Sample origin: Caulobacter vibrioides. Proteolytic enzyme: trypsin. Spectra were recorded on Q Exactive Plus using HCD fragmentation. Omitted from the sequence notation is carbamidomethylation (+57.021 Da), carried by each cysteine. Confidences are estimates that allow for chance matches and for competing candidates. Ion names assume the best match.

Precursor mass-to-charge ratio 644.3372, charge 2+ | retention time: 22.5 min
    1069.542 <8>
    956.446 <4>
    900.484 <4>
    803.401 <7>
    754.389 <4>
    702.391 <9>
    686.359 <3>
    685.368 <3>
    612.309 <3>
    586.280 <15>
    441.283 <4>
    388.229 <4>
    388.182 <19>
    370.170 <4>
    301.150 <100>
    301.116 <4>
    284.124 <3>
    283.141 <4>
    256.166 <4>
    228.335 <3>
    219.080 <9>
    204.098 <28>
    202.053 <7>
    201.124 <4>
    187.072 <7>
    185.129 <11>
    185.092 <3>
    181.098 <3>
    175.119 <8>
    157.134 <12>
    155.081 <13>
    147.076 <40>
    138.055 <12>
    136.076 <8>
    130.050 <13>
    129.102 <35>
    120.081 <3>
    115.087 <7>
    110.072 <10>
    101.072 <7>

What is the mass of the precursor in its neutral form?
1286.660 Da = 2 × (m/z − 1.00728).

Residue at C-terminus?
Q, glutamine.

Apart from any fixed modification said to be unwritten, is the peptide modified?
No, there is none to report.

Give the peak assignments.
147.076  y1+ +Q
204.098  y2+ +G
301.150  y3+ +P
388.182  y4+ +S
586.280  y6+ +PT
185.129  b2+ +AL
441.283  b4+ +KQ
702.391  b6+ +FN
900.484  b8+ +PT
130.050  y1-NH3+
187.072  y2-NH3+
283.141  y3-H2O+
284.124  y3-NH3+
370.170  y4-H2O+
685.368  b6-NH3+
157.134  a2+
155.081  PG internal
185.092  SP internal
101.072  imm Q
120.081  imm F

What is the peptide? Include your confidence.
ALKQFNPTSPGQ 99%

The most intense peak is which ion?
m/z: 301.150 | Ion: y3+ | Description: the last 3 residues (PGQ), charge 1+

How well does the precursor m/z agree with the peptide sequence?
The calculated m/z comes out at 644.3382, for an error of -1.6 ppm.